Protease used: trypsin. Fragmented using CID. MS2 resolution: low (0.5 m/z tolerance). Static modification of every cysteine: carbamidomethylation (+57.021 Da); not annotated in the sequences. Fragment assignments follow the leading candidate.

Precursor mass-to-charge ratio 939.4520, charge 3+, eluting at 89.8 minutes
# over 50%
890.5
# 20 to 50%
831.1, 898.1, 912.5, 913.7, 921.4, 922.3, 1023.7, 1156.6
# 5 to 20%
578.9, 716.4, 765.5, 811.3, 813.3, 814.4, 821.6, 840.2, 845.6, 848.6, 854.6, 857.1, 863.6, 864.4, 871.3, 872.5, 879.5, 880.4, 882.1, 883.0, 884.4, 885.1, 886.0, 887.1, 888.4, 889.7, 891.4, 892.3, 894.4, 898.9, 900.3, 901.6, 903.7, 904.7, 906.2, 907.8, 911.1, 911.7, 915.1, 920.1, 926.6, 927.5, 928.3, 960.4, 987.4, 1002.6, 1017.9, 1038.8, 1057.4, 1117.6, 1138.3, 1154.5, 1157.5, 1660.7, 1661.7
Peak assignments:
578.9 y10^2+
716.4 y6
765.5 b14^2+
813.3 y7
814.4 y7 iso1
831.1 b15^2+
879.5 b16^2+
890.5 y24-H2O^3+
920.1 b17-H2O^2+
960.4 y8
1002.6 b18^2+
1156.6 y10
1157.5 y10 iso1
1660.7 b15
1661.7 b15 iso1
Candidates: {"ETFGDLLHLSESEAMPVFPSPEDLR": 0.90}
Modified residues: none
Theoretical neutral mass: 2815.3375 Da
Error: -1.2 ppm
Matched intensity: 35%
Backbone bonds with an ion: 6 of 24
Observed mass: 2815.334 Da
Residues the ladder does not order: E1-A14, S20-R25